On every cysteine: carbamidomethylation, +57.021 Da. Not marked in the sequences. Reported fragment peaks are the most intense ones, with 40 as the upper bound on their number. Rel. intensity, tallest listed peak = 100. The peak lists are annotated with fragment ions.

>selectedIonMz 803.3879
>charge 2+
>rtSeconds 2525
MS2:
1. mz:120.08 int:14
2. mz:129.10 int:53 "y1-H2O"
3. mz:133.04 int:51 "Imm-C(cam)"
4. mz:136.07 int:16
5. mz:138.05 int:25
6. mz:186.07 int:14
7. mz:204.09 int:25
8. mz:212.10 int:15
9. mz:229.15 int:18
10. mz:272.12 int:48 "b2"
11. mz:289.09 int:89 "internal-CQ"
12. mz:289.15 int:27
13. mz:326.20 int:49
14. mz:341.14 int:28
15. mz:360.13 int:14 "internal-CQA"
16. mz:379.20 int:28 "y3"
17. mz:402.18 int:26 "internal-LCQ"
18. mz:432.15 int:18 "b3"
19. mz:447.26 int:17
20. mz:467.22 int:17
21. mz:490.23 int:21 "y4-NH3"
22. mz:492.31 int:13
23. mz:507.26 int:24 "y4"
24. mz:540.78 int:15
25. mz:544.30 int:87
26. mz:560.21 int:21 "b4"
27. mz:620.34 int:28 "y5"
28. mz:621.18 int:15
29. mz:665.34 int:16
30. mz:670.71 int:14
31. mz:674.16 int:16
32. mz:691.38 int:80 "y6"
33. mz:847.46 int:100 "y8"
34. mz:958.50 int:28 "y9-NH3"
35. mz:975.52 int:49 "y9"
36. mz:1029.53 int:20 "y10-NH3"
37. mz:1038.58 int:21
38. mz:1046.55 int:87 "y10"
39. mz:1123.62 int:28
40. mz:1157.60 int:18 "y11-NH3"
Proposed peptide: [+43.0058]-DLCQAQGVALQTMK
Reliability: good, 85%
Alternative assignments: other [speculative, 15%]
Precursor error: -2.4 ppm
Explained intensity: 62%
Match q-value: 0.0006
From protein: Alpha-fetoprotein (AFP, P02771)
Observed mass: 1604.761 Da
Order taken from the database: D1-L2, G7-V8, T12-K14

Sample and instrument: Source species: Homo sapiens. Sample details: material: urine; time: within 72 hours of birth; extract: MStern Blotting tryptic digest. Digestion was done with trypsin. Measured on Q Exactive (HCD).